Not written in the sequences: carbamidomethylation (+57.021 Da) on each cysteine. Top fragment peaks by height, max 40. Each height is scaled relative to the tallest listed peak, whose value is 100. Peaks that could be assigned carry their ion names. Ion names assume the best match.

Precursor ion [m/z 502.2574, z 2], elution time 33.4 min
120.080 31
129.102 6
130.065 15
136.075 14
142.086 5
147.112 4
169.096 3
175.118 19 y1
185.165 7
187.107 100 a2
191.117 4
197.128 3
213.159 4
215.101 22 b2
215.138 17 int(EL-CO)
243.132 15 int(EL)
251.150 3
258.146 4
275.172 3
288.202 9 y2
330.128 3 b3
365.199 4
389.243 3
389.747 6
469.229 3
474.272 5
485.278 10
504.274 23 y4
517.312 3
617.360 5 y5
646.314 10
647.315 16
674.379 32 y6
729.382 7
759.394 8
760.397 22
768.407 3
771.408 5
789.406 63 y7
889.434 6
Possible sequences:
1. DVDGLSELR, 99%
Molecular formula: C41H70N12O17
Calculated monoisotopic mass: 1002.4982 Da
Mass error: +2.0 ppm
Explained intensity: 58%
Bond coverage: 6 of 8
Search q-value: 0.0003
Protein match: RNA polymerase-associated protein RTF1 homolog (rtfo-1, G5EBY0)
Taxon: Caenorhabditis elegans

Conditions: In terms of species, the sample is from Caenorhabditis elegans. Sample details: material: embryos; treatment: heat stress (26 °C); extract: GFP-Trap immunoprecipitation. Digestion enzyme: trypsin. Fragmentation was carried out by HCD, with Orbitrap Exploris 480 as the instrument.